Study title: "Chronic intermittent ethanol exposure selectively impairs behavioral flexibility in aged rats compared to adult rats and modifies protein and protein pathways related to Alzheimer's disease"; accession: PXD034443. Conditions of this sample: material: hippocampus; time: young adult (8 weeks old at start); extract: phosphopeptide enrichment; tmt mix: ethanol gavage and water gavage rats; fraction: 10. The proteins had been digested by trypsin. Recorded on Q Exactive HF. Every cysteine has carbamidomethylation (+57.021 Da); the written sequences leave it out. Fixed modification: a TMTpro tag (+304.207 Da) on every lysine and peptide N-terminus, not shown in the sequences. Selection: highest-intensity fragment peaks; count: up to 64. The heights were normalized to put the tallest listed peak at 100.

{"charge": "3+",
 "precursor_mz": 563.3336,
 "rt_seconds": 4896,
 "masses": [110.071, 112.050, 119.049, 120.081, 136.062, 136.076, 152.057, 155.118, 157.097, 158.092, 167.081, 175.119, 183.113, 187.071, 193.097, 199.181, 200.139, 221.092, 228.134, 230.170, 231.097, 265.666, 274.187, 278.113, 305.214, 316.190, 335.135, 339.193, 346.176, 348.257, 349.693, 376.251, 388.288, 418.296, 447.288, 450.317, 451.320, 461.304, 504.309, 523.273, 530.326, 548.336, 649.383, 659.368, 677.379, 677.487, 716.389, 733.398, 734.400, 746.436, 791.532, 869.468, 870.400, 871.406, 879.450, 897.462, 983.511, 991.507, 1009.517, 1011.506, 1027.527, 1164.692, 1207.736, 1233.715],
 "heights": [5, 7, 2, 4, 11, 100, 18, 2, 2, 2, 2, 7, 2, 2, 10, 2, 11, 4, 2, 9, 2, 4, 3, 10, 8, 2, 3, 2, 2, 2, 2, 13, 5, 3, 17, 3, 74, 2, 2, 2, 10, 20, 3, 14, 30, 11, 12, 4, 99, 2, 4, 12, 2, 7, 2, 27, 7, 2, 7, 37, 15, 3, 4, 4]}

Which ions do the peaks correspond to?
y(1)+ (451.32), y(3)+ (677.49), y(4)+ (791.53), b(1)+ (376.25), b(2)+ (447.29), b(3)+ (548.34), b(4)+ (677.38), b(5)+ (734.40), b(6)+ (897.46), b(7)+ (1011.51), b(3)-H2O+ (530.33), b(4)-H2O+ (659.37), b(5)-H2O+ (716.39), b(6)-H2O+ (879.45), a(1)+ (348.26), a(4)+ (649.38), a(6)+ (869.47), a(7)+ (983.51), int(EG) (187.07), int(GY-CO) (193.10), int(NI-CO) (200.14), int(GY) (221.09), int(NI) (228.13), int(TE) (231.10), int(YN) (278.11), int(GYN) (335.14), immonium Y (136.08), whole tag (305.21)

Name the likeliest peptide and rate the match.
AATEGYNILK (high, 99%)

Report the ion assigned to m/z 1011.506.
The m/z 1011.506 peak is b(7)+, meaning the first 7 residues (AATEGYN), charge 1+.

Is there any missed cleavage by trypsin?
No.